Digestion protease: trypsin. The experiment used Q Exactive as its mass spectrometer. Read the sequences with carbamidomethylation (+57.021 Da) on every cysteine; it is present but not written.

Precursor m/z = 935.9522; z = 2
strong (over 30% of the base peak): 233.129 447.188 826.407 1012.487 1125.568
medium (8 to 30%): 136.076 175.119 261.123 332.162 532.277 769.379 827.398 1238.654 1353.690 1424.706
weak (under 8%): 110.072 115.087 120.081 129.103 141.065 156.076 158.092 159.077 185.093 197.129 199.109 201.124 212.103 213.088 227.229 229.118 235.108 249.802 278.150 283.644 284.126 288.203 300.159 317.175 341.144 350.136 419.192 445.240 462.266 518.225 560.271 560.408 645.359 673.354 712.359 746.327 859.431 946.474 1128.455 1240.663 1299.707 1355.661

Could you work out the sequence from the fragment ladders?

Precursor record: m/z 935.9522 | charge 2+ | neutral mass 1869.890 Da.

We read the y series from the C-terminus, starting from water plus a proton (19.018):
y1 175.119: +156.101 = R
y2 288.203: +113.084 = L/I
y4 462.266: +174.063 = a gap consistent with S + S
y6 712.359: +250.093 = perhaps S + Y (order unknown)
y7 769.379: +57.020 = G
y8 826.407: +57.028 = G
y9 1012.487: +186.080 = W
y10 1125.568: +113.081 = L/I
y11 1238.654: +113.086 = L/I
y12 1353.690: +115.036 = D
Going from the last y ion to the whole peptide (MH+): 517.21 = a gap, not read here

Here is the b series, read from the N-terminus and starting from a proton (1.007):
b? 284.126: +283.119 = perhaps P + W (order unknown)
b? 447.188: +163.062 = Y
b? 518.225: +71.037 = A
b? 746.327: +228.102 = perhaps D + L/I, or E + V, or M + P, or N + N (order unknown)

These singly charged ions give only part of the sequence: [283.119]YADLLWGG[250.093][174.063]LR. I and L are not distinguished.

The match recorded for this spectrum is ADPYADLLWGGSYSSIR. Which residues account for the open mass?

The gap of 283.119 is ADP, calculated 283.117.
The gap of 250.093 is SY, calculated 250.095.
The gap of 174.063 is SS, calculated 174.064.
The whole peptide comes to 1869.890 Da, against 1869.890 measured.

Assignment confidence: very high, 99%
Peak annotations:
- imm Y, 136.076
- y1-NH3, 158.092
- a2, 159.077
- y1, 175.119
- internal DP-CO, 185.093
- internal SI, 201.124
- internal DP, 213.088
- internal DL, 229.118
- internal PY-CO, 233.129
- internal YA, 235.108
- internal PY, 261.123
- b3, 284.126
- y2, 288.203
- internal PYA, 332.162
- internal YAD, 350.136
- a4, 419.192
- y4-NH3, 445.240
- b4, 447.188
- y4, 462.266
- b5, 518.225
- internal PYADL, 560.271
- internal PYADLL, 673.354
- y6, 712.359
- b7, 746.327
- y7, 769.379
- y8, 826.407
- b8, 859.431
- y9, 1012.487
- y10, 1125.568
- y11, 1238.654
- y12, 1353.690
- y13, 1424.706